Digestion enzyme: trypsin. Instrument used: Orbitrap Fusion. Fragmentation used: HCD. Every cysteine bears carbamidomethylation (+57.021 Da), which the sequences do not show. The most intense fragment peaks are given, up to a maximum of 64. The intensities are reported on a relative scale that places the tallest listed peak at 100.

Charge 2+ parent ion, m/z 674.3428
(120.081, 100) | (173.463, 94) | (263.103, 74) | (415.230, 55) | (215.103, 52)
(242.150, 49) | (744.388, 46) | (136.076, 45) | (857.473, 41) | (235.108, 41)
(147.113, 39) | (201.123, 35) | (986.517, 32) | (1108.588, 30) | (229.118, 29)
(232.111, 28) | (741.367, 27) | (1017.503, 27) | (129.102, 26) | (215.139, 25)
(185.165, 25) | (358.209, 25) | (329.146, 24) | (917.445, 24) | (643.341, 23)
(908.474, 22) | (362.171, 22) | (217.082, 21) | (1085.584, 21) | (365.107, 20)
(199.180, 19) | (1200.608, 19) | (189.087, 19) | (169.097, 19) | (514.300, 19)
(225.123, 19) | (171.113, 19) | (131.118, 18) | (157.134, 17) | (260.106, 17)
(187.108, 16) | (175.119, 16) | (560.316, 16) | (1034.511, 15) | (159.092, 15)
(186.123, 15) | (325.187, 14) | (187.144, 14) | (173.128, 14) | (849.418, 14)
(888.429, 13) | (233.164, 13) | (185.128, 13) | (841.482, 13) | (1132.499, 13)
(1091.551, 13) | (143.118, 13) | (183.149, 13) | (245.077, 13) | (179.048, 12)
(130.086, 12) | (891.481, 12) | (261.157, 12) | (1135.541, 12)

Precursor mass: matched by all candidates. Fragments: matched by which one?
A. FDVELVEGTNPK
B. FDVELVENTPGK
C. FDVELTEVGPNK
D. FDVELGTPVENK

Chosen: C (FDVELTEVGPNK).

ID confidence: 99%
Matched peaks: 120.081 is imm. F; 129.102 is y1-H2O; 130.086 is y1-NH3; 147.113 is y1; 235.108 is a2; 261.157 is y2; 263.103 is b2; 358.209 is y3; 362.171 is b3; 415.230 is y4; 514.300 is y5; 643.341 is y6; 744.388 is y7; 857.473 is y8; 986.517 is y9; 1085.584 is y10; 1200.608 is y11